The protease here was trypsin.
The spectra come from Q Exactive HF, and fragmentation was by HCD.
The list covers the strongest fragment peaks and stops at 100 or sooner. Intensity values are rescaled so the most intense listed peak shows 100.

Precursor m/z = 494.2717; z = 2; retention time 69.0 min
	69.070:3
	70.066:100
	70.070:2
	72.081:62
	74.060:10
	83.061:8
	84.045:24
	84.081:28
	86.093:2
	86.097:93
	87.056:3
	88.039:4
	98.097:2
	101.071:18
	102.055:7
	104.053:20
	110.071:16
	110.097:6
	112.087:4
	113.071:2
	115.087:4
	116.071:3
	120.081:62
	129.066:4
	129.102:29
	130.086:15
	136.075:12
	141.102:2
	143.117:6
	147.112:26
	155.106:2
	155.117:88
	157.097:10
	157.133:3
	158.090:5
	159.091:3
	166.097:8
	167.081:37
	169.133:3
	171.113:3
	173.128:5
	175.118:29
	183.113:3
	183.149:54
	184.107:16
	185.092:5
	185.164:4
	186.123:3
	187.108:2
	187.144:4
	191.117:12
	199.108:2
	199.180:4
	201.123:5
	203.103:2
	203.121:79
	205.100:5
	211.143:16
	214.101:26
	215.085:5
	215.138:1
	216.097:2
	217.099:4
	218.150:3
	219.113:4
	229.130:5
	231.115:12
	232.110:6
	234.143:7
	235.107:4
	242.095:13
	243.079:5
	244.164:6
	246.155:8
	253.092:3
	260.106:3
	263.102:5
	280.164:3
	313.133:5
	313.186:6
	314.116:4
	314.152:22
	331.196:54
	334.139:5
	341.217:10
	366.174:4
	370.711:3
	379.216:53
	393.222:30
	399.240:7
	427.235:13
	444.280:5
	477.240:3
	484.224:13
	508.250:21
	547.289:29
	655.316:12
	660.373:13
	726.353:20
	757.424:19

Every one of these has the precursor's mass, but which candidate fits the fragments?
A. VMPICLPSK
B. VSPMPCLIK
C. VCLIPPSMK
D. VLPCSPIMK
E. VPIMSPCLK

Option A: VMPICLPSK.

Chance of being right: 0.99
Assigned peaks: 70.066 imm P; 72.081 imm V; 84.081 imm K-NH3; 86.097 imm L/I; 104.053 imm M; 129.102 y1-H2O; 130.086 y1-NH3; 147.112 y1; 157.097 internal-PS-CO; 167.081 internal-PS-H2O; 183.149 internal-PI-CO; 185.092 internal-PS; 203.121 a2; 211.143 internal-PI; 217.099 internal-IC; 231.115 b2; 234.143 y2; 313.186 y3-H2O; 314.152 internal-PIC; 331.196 y3; 379.216 y7++; 427.235 internal-PICL; 444.280 y4; 547.289 y5; 660.373 y6; 757.424 y7
Apparently also in the isolation window: QMAFDFAR/2 at m/z 493.23, with 175.118 y1; 246.155 y2; 260.106 b2; 393.222 y3; 508.250 y4; 655.316 y5; 726.353 y6